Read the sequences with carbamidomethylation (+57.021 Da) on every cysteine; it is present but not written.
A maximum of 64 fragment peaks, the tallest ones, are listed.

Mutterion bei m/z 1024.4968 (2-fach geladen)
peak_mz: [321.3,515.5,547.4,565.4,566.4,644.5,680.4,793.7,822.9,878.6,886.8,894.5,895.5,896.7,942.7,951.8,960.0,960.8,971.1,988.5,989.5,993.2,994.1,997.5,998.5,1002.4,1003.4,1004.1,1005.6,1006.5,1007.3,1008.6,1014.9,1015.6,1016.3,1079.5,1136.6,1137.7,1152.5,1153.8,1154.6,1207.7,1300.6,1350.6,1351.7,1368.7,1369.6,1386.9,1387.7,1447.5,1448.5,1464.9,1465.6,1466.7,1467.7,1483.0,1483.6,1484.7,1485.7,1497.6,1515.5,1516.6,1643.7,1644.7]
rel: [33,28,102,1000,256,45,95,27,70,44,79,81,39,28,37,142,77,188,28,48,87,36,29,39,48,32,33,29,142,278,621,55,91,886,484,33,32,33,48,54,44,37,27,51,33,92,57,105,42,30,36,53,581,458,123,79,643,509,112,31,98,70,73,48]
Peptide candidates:
  EFKKESFEETLDPFSSK 99%
Mods: none | Formula: C93H138N20O32 | Precursor error: +0.2 ppm | Intensity explained: 69% | Bond coverage: 11 of 16 | Protein match: Coagulation factor XIII A chain (F13a1, Q8BH61) | Protein positions: 568-584 | Protein's organism: Mus musculus | Order taken from the database: S6-F7, P13-F14, S15-K17
Labelled peaks:
| m/z | ion |
|---|---|
| 321.3 | y3 |
| 515.5 | b4-H2O |
| 547.4 | y5-H2O |
| 565.4 | y5 |
| 566.4 | y5 isotope |
| 644.5 | b5-H2O |
| 680.4 | y6 |
| 793.7 | y7 |
| 878.6 | b7-H2O |
| 886.8 | y15++ |
| 894.5 | y8 |
| 895.5 | y8 isotope |
| 960.0 | y16++ |
| 997.5 | a8 |
| 1005.6 | y9-H2O |
| 1006.5 | y9-NH3 |
| 1008.6 | b8-NH3 |
| 1015.6 | parent-H2O++ |
| 1136.6 | b9-H2O |
| 1137.7 | b9-NH3 |
| 1152.5 | y10 |
| 1350.6 | b11-H2O |
| 1368.7 | b11 |
| 1386.9 | y12 |
| 1387.7 | y12 isotope |
| 1465.6 | b12-H2O |
| 1466.7 | b12-H2O isotope |
| 1483.6 | b12 |
| 1484.7 | b12 isotope |
| 1515.5 | y13 |
| 1516.6 | y13 isotope |
| 1643.7 | y14 |
| 1644.7 | y14 isotope |

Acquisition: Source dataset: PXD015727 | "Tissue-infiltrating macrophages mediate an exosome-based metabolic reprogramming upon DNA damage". The specimen is from Mus musculus. The sample: run type: fraction series; material: bone marrow-derived macrophage conditioned medium; medium: serum-free medium; time: 24 hours culture; extract: SDS-PAGE gel slices, in-gel trypsin digest. The peptides come from proteins digested with trypsin. What were the spectra measured on? LTQ Orbitrap. Expect fragment mass errors of up to 0.5 m/z.